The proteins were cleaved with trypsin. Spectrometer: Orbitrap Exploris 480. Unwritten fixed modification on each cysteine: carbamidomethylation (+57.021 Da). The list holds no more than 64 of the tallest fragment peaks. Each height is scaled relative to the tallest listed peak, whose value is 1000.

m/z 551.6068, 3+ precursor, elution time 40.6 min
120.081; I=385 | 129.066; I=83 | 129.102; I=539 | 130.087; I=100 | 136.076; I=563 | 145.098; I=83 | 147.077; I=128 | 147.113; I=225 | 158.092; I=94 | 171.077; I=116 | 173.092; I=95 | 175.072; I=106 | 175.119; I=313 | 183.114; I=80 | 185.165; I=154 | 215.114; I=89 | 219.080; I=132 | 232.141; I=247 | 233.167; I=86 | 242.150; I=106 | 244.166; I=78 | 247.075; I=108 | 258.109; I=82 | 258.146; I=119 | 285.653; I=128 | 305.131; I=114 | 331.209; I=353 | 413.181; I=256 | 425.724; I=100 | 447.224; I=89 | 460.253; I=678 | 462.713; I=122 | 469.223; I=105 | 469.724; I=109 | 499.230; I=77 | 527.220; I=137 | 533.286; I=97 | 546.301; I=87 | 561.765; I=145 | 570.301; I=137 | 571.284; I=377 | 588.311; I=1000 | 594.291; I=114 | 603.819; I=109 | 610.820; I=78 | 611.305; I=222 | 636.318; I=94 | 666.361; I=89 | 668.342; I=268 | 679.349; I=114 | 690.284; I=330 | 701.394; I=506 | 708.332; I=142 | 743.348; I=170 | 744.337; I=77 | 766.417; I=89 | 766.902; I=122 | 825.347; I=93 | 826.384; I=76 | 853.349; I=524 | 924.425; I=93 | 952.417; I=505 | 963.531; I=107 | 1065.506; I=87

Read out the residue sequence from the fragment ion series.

Taking the precursor at m/z 551.6068 with its charge of 3+, we get a neutral mass of 1651.799 Da.

In the y series, reading runs from the C-terminus and begins at water plus a proton (19.018):
y1 175.119: +156.101 = R
y2 232.141: +57.022 = G
y3 331.209: +99.068 = V
y4 460.253: +129.044 = E
y5 588.311: +128.058 = Q
y6 701.394: +113.083 = L/I
y8 963.531: +262.137 = a gap that fits V + Y (order open)
From the final y ion to the full peptide (MH+): 689.27 = a gap, left open

b ions in order from the N-terminus, measured from a proton (1.007):
b2 175.072: +174.065 = possibly S + S
b 527.220: +352.148 = a gap, left open
b 690.284: +163.064 = Y
b 853.349: +163.065 = Y
b 952.417: +99.068 = V
b 1065.506: +113.089 = L/I

Reading, N- to C-terminus: {174.065}{352.148}YYVLQEVGR (unresolved stretches are given as masses). Each L may be isoleucine.

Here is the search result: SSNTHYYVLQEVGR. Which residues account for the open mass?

174.065: SS, 174.064 by calculation
352.148: NTH, 352.150 by calculation
Its calculated mass is 1651.795 Da, and the precursor gives 1651.799.

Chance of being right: 0.99
Fragment annotation: 136.076 = imm. Y; 147.077 = a2; 158.092 = y1-17; 175.072 = b2; 175.119 = y1; 215.114 = y2-17; 232.141 = y2; 242.150 = internal LQ; 258.109 = internal QE; 285.653 = y5-18^2; 331.209 = y3; 460.253 = y4; 499.230 = a5; 527.220 = b5; 570.301 = y5-18; 571.284 = y5-17; 588.311 = y5; 690.284 = b6; 701.394 = y6; 853.349 = b7; 924.425 = a8; 952.417 = b8; 963.531 = y8; 1065.506 = b9